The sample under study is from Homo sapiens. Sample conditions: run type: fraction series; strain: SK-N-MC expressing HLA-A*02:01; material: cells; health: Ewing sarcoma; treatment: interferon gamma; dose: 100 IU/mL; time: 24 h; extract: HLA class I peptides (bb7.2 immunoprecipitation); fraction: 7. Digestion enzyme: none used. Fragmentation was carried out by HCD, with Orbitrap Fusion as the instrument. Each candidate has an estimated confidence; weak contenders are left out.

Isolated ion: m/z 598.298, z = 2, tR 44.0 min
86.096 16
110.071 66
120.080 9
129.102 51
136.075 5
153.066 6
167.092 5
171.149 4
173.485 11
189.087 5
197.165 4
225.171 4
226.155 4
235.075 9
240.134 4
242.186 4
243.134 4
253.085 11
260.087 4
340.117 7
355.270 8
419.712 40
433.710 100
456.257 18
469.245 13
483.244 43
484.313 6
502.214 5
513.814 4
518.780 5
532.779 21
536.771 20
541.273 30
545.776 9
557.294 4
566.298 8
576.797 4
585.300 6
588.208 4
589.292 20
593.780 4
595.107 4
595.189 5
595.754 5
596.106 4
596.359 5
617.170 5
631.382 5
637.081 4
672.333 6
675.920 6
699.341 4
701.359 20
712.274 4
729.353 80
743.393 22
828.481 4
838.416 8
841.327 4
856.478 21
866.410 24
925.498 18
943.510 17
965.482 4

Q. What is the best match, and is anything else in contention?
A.
  KLLESGDLSM(ox)S, probability 0.99

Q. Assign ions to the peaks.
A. 743.393 = b7; 856.478 = b8; 589.292 = parent-H2O^2; 536.771 = b10-H2O^2; 925.498 = b9-H2O; 943.510 = b9; 86.096 = imm. L/I; 253.085 = y2; 235.075 = y2-H2O; 545.776 = b10^2; 355.270 = b3; 566.298 = parent-CH4SO^2; 340.117 = y3; 484.313 = b4; 189.087 = y2-CH4SO; 242.186 = b2; 828.481 = a8; 260.087 = internal SGD; 841.327 = y8
Probably co-isolated: RLADESGHVVL, charge 2, m/z 598.33; its peaks: 456.257 = b4; 585.300 = b5; 672.333 = b6; 729.353 = b7; 866.410 = b8; 965.482 = b9